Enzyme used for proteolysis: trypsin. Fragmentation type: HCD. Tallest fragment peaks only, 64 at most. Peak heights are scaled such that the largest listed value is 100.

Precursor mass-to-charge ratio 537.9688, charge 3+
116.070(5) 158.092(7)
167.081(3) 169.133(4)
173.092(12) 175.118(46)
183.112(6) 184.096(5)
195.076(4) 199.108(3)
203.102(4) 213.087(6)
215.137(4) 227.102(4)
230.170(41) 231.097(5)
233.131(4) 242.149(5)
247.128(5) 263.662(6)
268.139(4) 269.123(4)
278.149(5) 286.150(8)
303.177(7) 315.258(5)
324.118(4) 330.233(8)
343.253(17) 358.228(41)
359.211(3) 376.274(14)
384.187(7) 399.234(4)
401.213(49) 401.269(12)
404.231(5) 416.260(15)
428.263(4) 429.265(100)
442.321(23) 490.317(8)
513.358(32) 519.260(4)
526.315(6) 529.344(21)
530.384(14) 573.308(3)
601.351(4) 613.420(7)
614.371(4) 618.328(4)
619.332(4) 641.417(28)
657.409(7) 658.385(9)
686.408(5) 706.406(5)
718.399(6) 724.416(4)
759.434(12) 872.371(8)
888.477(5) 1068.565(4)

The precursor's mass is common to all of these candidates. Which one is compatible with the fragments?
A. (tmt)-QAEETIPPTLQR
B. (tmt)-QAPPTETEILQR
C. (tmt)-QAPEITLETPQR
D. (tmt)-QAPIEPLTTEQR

Candidate B.

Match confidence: confident
Explained peaks: 158.092: y1-NH3; 175.118: y1; 199.108: internal PT; 203.102: internal TE-CO; 213.087: internal TE-H2O; 230.170: cleaved tag; 231.097: internal TE; 242.149: internal LQ; 286.150: y2-NH3; 303.177: y2; 330.233: a1; 358.228: b1; 399.234: y3-NH3; 401.269: a2; 416.260: y3; 429.265: b2; 526.315: b3; 529.344: y4; 658.385: y5; 706.406: b5-H2O; 724.416: b5; 759.434: y6; 888.477: y7; 1068.565: y9-H2O